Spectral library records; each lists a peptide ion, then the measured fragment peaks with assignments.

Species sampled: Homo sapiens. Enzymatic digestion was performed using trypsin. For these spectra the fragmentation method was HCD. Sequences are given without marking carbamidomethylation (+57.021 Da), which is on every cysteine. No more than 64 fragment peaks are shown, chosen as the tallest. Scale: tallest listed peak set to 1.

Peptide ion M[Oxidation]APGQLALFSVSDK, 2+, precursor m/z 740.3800
- 120.081 (0.52) imm F,
- 127.087 (0.29),
- 129.103 (0.29) y1-H2O,
- 130.087 (0.12) y1-NH3,
- 136.076 (0.25),
- 147.113 (0.17) y1,
- 155.082 (0.20) b2-CH4SO,
- 156.077 (0.13),
- 173.129 (0.13),
- 175.119 (0.17),
- 191.085 (0.96) a2,
- 191.118 (0.39),
- 201.125 (0.09),
- 215.140 (0.06),
- 219.080 (0.31) b2,
- 219.113 (0.17),
- 228.135 (0.10),
- 243.135 (0.14),
- 255.145 (0.06),
- 262.140 (0.10) y2,
- 283.140 (0.73) int. PGQ,
- 299.171 (0.06) int. GQL,
- 349.171 (0.28) y3,
- 368.230 (0.15),
- 396.224 (0.21) int. PGQL,
- 448.238 (0.11) y4,
- 450.237 (0.06),
- 467.261 (0.18) int. PGQLA,
- 478.494 (0.12),
- 535.272 (0.31) y5,
- 545.310 (0.12),
- 573.222 (0.09),
- 580.348 (0.10) int. PGQLAL,
- 622.833 (0.16) y12-NH3²⁺,
- 631.343 (0.61) y12²⁺,
- 666.659 (0.10),
- 682.343 (0.46) y6,
- 701.375 (0.13),
- 708.388 (0.11),
- 719.007 (0.06),
- 727.405 (0.11),
- 734.389 (0.15),
- 748.434 (0.10),
- 795.424 (0.53) y7,
- 841.378 (0.23),
- 842.370 (0.31),
- 866.462 (0.73) y8,
- 892.490 (0.34),
- 908.499 (0.13),
- 923.503 (0.09),
- 979.541 (0.64) y9,
- 984.481 (0.12),
- 1000.538 (0.06),
- 1001.547 (0.09),
- 1024.533 (0.11),
- 1083.557 (0.20),
- 1090.571 (0.23) y10-NH3,
- 1091.588 (0.09),
- 1093.583 (0.09),
- 1107.600 (0.11) y10,
- 1115.578 (0.10),
- 1164.630 (0.35) y11,
- 1259.503 (0.17),
- 1261.686 (1.00) y12
Assignment confidence: 99%

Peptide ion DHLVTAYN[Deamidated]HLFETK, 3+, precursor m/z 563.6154
- 110.072 (0.26) imm H,
- 120.081 (0.10) imm F,
- 129.103 (0.24) y1-H2O,
- 130.087 (0.12) y1-NH3,
- 132.102 (0.04),
- 136.076 (0.47) imm Y,
- 136.086 (0.03),
- 145.097 (0.06) int. TA-CO,
- 147.113 (0.17) y1,
- 156.077 (0.05),
- 166.061 (0.04),
- 173.092 (0.04) int. TA,
- 173.129 (0.04) int. VT-CO,
- 180.077 (0.02),
- 183.113 (0.05) int. VT-H2O,
- 185.165 (0.14) int. LV-CO,
- 189.087 (0.03),
- 201.124 (0.04) int. VT,
- 208.072 (0.03),
- 213.160 (0.09) int. LV,
- 219.150 (0.06),
- 223.156 (0.05) int. HL-CO,
- 225.098 (0.27) a2,
- 230.150 (0.06) y2-H2O,
- 235.083 (0.09) b2-H2O,
- 236.067 (0.13),
- 247.144 (0.08),
- 248.161 (0.32) y2,
- 251.151 (0.06) int. HL,
- 253.093 (1.00) b2,
- 254.150 (0.05),
- 261.158 (0.03) int. LF,
- 300.155 (0.08),
- 318.166 (0.05),
- 348.165 (0.08) b3-H2O,
- 359.196 (0.05) y3-H2O,
- 366.178 (0.43) b3,
- 376.187 (0.04),
- 377.205 (0.05) y3,
- 387.712 (0.05) y6²⁺,
- 416.157 (0.03) int. YN[Deamidated]H,
- 445.225 (0.04) y7²⁺,
- 447.236 (0.03) b4-H2O,
- 465.246 (0.12) b4,
- 524.272 (0.14) y4,
- 526.747 (0.09) b9²⁺,
- 548.284 (0.07) b5-H2O,
- 566.293 (0.06) b5,
- 609.327 (0.03),
- 612.801 (0.04) y10²⁺,
- 619.322 (0.12) b6-H2O,
- 637.351 (0.24) y5,
- 642.288 (0.03),
- 687.308 (0.03),
- 774.417 (0.09) y6,
- 775.411 (0.04),
- 800.396 (0.05) b7,
- 823.385 (0.05),
- 871.427 (0.03) y7-H2O,
- 889.443 (0.22) y7,
- 915.422 (0.03) b8,
- 1052.500 (0.08),
- 1123.545 (0.06) y9,
- 1224.590 (0.06) y10
Assignment confidence: 99%

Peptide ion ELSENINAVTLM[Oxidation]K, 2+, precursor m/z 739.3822
- 101.071 (0.05),
- 102.055 (0.17) a1,
- 129.102 (0.08) y1-H2O,
- 136.076 (0.07),
- 147.113 (0.10) y1,
- 157.961 (0.05),
- 189.087 (0.10) int. SE-CO,
- 197.129 (0.17),
- 199.072 (0.14) int. SE-H2O,
- 200.140 (0.07),
- 201.124 (0.12) int. LS,
- 215.139 (1.00) a2,
- 217.081 (0.21) int. SE,
- 218.864 (0.05),
- 225.125 (0.14) b2-H2O,
- 226.119 (0.05),
- 243.133 (0.29) b2,
- 244.094 (0.09) int. EN,
- 260.198 (0.05),
- 294.147 (0.28) y2,
- 312.154 (0.18) b3-H2O,
- 330.170 (0.09) b3,
- 331.125 (0.22) int. SEN,
- 394.185 (0.05),
- 407.238 (0.14) y3,
- 429.512 (0.05),
- 444.212 (0.08) int. LSEN,
- 444.288 (0.10),
- 483.249 (0.06),
- 501.274 (0.05) y9-H2O²⁺,
- 503.998 (0.05),
- 508.280 (0.38) y4,
- 528.233 (0.05),
- 556.235 (0.07) b5-NH3,
- 556.565 (0.05),
- 573.261 (0.09) b5,
- 607.363 (0.16),
- 668.335 (0.08) b6-H2O,
- 676.524 (0.05),
- 678.382 (0.17) y6,
- 686.354 (0.05),
- 697.354 (0.05),
- 728.431 (0.17) y7-CH4SO,
- 792.426 (0.62) y7,
- 802.435 (0.10),
- 809.729 (0.06),
- 841.546 (0.10),
- 905.512 (0.24) y8,
- 945.040 (0.07),
- 955.588 (0.11),
- 965.477 (0.26),
- 966.509 (0.12),
- 988.234 (0.05),
- 989.255 (0.05),
- 1019.556 (0.27) y9,
- 1089.250 (0.05),
- 1130.544 (0.05),
- 1148.644 (0.17),
- 1171.631 (0.21) y11-CH4SO,
- 1190.635 (0.05),
- 1205.902 (0.05),
- 1218.635 (0.07),
- 1235.683 (0.39),
- 1449.710 (0.07)
Assignment confidence: 99%